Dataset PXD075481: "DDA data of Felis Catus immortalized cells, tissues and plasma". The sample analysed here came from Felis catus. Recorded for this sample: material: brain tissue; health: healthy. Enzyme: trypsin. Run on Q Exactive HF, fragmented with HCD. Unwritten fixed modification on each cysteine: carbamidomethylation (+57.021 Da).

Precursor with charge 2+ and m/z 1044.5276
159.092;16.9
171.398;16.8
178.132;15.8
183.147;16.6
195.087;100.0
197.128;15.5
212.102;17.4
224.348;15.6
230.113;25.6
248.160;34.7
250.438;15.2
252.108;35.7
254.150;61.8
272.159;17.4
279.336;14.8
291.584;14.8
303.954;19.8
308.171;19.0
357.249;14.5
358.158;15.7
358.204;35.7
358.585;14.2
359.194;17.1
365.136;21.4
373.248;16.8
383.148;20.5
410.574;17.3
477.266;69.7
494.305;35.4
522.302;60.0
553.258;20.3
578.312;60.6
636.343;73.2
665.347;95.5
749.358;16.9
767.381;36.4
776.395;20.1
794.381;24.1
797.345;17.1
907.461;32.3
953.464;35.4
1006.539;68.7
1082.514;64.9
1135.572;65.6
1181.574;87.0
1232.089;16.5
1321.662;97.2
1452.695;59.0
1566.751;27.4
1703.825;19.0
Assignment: LTGLHNMWEVLESTTQTK
Est. probability: 0.99
Alternatives: none
PTMs: none
Molecular formula: C91H146N24O30S
Calculated monoisotopic mass: 2087.0357 Da
Error: +2.3 ppm
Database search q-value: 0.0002
Organism: Felis catus
Measured neutral mass: 2087.041 Da
Order not fixed by the main ion series: L1-G3, T15-Q16, T17-K18
Peaks accounted for:
W immonium	159.092
b2-H2O	197.128
int(TQ-H2O)	212.102
int(TQ)	230.113
y2	248.160
int(HN)	252.108
b3-H2O	254.150
b3	272.159
int(GLH)	308.171
y3-H2O	358.204
y3-NH3	359.194
int(HNM)	383.148
y4	477.266
a5	494.305
b5	522.302
y5	578.312
b6	636.343
y6	665.347
b7	767.381
y7	794.381
y8	907.461
b8	953.464
y9	1006.539
b9	1082.514
y10	1135.572
b10	1181.574
y11	1321.662
y12	1452.695
y13	1566.751
y14	1703.825